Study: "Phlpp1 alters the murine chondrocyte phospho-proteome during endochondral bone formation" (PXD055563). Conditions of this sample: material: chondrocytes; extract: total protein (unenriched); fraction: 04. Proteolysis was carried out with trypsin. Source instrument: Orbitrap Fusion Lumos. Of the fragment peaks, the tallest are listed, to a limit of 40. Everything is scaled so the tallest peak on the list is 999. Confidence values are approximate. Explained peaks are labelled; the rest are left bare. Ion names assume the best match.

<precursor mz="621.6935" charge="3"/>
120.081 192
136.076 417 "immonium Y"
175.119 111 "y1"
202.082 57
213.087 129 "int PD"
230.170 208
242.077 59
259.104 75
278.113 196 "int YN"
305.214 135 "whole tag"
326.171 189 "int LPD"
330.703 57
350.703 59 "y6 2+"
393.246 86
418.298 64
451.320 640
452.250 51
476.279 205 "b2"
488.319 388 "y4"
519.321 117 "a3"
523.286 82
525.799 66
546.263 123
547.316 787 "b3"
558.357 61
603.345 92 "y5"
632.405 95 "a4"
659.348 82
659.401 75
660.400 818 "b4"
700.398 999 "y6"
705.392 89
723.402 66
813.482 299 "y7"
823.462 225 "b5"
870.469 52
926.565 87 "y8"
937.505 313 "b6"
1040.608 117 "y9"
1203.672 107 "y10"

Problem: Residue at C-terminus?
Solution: Arginine [R].

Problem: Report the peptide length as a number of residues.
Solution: It contains 14 residues.

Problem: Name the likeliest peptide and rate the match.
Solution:
1. (+304.21)-GNAIYNLLPDIISR (prob. 0.99)

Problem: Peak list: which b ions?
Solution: b2, b3, b4, b5 and b6.